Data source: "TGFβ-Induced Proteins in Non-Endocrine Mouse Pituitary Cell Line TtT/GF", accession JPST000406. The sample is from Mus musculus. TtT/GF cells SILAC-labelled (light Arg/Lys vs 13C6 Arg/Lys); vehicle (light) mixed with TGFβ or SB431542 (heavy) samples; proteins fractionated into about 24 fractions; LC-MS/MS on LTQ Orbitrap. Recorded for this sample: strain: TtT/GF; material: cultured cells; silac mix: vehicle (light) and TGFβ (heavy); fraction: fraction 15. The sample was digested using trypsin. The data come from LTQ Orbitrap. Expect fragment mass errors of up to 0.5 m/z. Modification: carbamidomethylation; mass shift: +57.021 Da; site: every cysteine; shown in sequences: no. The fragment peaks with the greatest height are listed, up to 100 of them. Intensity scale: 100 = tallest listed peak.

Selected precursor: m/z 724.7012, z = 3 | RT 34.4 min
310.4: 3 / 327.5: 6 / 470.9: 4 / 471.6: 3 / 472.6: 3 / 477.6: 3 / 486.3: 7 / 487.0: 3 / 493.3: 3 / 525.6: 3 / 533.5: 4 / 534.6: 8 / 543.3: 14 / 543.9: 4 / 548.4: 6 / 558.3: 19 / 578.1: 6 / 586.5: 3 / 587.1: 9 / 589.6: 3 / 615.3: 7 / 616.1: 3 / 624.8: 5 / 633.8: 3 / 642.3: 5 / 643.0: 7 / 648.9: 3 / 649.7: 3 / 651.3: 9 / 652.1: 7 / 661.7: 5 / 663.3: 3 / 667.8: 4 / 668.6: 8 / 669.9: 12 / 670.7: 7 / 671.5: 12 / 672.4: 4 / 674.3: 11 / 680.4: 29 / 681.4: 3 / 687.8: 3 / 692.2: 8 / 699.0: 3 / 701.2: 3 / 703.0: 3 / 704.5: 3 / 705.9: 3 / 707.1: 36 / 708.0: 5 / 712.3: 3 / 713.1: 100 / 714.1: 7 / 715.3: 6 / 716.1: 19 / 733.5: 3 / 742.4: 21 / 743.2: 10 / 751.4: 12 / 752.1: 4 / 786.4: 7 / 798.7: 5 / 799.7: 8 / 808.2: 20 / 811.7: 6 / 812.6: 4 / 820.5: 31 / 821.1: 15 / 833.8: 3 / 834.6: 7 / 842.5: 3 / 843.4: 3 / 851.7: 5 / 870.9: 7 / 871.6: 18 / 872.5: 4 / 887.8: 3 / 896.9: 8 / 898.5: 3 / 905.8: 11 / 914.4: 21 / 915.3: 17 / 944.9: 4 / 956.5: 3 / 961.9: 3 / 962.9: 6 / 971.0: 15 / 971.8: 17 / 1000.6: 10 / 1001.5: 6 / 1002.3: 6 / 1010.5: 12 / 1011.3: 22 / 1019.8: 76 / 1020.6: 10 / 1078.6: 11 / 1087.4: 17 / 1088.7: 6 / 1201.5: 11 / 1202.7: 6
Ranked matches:
#1 K[+6.0201]PLSTPGFHNSEEAISSSGSK[+6.0201] | 99%
PTMs: a heavy SILAC label on K1 and a heavy SILAC label on K21 | Molecular formula: C80[13C]12H146N26O34 | Theoretical neutral mass: 2171.0897 Da | Error: -3.7 ppm | Explained intensity: 49% | Backbone bonds with an ion: 12 of 20
Annotation:
  533.5 b(5)
  543.3 b(10)++
  558.3 y(6)
  587.1 b(11)++
  651.3 b(12)++
  669.9 y(13)++
  671.5 y(7)
  672.4 y(7) isotope
  674.3 b(20)+++ or y(20)-H2O+++
  680.4 y(20)+++
  707.1 b(13)-H2O++
  716.1 b(13)++
  742.4 y(8)
  743.2 y(8) isotope
  751.4 b(14)++
  808.2 b(15)++
  820.5 y(16)++
  834.6 b(8)
  871.6 y(9)
  872.5 y(9) isotope
  914.4 y(18)++
  971.0 y(19)++
  1000.6 y(10)
  1001.5 y(10) isotope
  1010.5 b(20)++ or y(20)-H2O++
  1019.8 y(20)++
  1087.4 y(11)
  1201.5 y(12)
  1202.7 y(12) isotope